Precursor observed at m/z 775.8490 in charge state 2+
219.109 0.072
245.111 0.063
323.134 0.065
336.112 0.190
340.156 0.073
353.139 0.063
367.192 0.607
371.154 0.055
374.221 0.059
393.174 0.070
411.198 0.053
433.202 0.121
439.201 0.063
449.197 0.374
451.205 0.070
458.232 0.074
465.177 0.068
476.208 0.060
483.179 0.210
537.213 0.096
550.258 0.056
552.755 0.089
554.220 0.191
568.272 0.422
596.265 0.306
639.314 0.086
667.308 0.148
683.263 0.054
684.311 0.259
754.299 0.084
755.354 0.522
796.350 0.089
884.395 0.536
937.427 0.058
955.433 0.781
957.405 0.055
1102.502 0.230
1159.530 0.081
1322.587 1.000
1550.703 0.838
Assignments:
y(3) 367.192
b(4) 449.197
a(5) 568.272
b(5) 596.265
a(6) 639.314
b(6) 667.308
y(6) 684.311
y(7) 755.354
b(7) 796.350
y(8) 884.395
y(9)-H2O 937.427
y(9) 955.433
y(10) 1102.502
y(11) 1159.530
y(12) 1322.587
prec 1550.703
Peptide: IDYGFAEADTTYGK [very high]
Mods: none; Precursor mass error: -6.6 ppm; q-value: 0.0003; Precursor neutral mass: 1549.683 Da; Specificity: one end was not made by the enzyme; Residues whose order the peaks leave open: I1-D2, D9-T11, Y12-K14

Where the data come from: Proteins were proteolysed with trypsin.